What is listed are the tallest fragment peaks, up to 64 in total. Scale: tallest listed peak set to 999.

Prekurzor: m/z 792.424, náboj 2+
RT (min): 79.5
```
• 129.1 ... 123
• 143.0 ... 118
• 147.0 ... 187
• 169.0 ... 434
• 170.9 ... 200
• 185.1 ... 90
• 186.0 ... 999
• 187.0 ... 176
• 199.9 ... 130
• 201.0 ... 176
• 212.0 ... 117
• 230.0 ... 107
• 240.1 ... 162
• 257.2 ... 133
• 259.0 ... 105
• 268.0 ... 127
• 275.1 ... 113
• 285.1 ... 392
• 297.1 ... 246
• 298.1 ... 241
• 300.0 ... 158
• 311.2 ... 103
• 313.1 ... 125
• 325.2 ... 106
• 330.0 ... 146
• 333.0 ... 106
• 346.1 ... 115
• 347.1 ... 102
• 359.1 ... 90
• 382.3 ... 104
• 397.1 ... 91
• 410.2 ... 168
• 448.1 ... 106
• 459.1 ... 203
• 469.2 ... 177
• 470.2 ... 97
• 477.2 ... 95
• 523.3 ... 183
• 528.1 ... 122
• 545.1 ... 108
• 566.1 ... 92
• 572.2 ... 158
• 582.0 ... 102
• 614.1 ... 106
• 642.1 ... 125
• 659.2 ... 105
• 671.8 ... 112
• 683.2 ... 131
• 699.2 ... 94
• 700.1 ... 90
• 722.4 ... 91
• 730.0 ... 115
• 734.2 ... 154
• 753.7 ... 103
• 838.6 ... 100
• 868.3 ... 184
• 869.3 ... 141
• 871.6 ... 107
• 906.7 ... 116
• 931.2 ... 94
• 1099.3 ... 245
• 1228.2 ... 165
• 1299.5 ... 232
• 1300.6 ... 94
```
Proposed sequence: GQVAESGSPAQLLAQK [99%]
PTMs: none; Chemical formula: C67H114N20O24; Bonds covered: 8 of 15; Protein match: ATP-binding cassette sub-family C member 6 (ABCC6, O95255); Position in protein: 1475-1490; Species: Homo sapiens; Neutral mass: 1582.833 Da
Peak labels: b2 at 186.0 | b2-NH3 at 169.0 | b3 at 285.1 | y11 at 1099.3 | y13 at 1299.5 | y4 at 459.1 | y1 at 147.0 | y8 at 868.3 | y5 or b6 at 572.2 | a3 or y2-H2O at 257.2 | b3-NH3 at 268.0 | y3 at 346.1 | y2 at 275.1 | b8-NH3 at 699.2 | y13 iso1 at 1300.6

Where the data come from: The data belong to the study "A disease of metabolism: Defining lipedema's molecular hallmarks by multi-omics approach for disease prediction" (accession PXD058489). The sample originates from Homo sapiens. Experimental condition: run type: fraction series; material: subcutaneous adipose tissue; fraction: gel slice 1. Cleavage enzyme: trypsin. Recorded on Orbitrap Fusion Lumos. MS2 resolution: low (0.5 m/z tolerance).